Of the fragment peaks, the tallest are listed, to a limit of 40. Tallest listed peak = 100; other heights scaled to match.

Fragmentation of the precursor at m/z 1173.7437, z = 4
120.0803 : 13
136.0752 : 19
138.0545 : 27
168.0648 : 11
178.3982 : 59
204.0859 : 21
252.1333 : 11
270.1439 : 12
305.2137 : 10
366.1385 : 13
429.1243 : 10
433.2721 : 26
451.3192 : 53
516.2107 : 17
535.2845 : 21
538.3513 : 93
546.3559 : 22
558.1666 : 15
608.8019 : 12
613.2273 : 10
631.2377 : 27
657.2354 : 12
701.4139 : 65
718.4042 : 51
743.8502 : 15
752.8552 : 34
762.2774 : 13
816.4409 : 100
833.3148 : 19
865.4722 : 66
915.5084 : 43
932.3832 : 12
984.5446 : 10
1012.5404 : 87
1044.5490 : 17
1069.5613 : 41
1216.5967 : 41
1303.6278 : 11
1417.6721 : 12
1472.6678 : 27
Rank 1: [TMTpro]-QLGDFFGM[Oxidation]SNSYAEC[Carbamidomethyl]YPATMDDMAVDS[Phospho]DEEVDYSK[TMTpro] 75%; [TMTpro]-QLGDFFGM[Oxidation]SNS[Phospho]YAEC[Carbamidomethyl]YPATMDDMAVDSDEEVDYSK[TMTpro] 10%
Interpreted peaks under the best match: 451.3192 is y1; 538.3513 is y2; 701.4139 is y3; 816.4409 is y4; 915.5084 is y5; 1044.5490 is y6; 433.2721 is b1; 546.3559 is b2; 718.4042 is b4; 865.4722 is b5; 1012.5404 is b6; 1069.5613 is b7; 1216.5967 is b8; 1303.6278 is b9; 1417.6721 is b10; 1472.6678 is y10-H3PO4; 984.5446 is a6; 252.1333 is int. PAT-H2O; 270.1439 is int. PAT; 516.2107 is int. PATMD; 631.2377 is int. PATMDD; 120.0803 is imm F; 136.0752 is imm Y; 305.2137 is tag ion

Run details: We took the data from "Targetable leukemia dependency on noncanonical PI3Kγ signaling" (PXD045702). The sample comes from Homo sapiens. Experimental condition: extract: phosphopeptide enrichment (Fe-NTA). Proteolysis was carried out with trypsin. The fragmentation method was HCD, and the measurements were made on Orbitrap Fusion Lumos.